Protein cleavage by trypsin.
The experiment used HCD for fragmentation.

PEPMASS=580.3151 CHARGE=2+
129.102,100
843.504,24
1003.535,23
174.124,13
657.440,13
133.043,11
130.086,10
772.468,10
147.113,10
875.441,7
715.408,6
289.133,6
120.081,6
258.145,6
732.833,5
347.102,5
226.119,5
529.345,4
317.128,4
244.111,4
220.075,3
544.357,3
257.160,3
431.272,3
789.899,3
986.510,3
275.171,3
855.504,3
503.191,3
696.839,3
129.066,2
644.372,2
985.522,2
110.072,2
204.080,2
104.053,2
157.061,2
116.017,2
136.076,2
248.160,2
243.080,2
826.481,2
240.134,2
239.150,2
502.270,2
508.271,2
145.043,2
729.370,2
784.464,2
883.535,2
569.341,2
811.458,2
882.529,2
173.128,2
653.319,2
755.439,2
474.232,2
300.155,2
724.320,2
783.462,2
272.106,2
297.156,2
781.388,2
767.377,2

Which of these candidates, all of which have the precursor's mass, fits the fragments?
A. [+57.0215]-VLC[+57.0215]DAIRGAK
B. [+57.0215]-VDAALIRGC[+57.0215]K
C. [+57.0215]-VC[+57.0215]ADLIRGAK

C: [+57.0215]-VC[+57.0215]ADLIRGAK.

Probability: 0.85
Peak identities:
| m/z | ion |
|---|---|
| 147.113 | y1 |
| 275.171 | y3 |
| 431.272 | y4 |
| 544.357 | y5 |
| 657.440 | y6 |
| 772.468 | y7 |
| 843.504 | y8 |
| 1003.535 | y9 |
| 502.270 | y9^2 |
| 317.128 | b2 |
| 503.191 | b4 |
| 130.086 | y1-NH3 |
| 257.160 | y3-H2O |
| 258.145 | y3-NH3 |
| 755.439 | y7-NH3 |
| 826.481 | y8-NH3 |
| 985.522 | y9-H2O |
| 986.510 | y9-NH3 |
| 129.102 | a1 |
| 289.133 | a2 |
| 129.066 | internal-GA |
| 300.155 | internal-ADL |
| 347.102 | internal-C[+57.0215]AD |
| 133.043 | immonium C(cam) |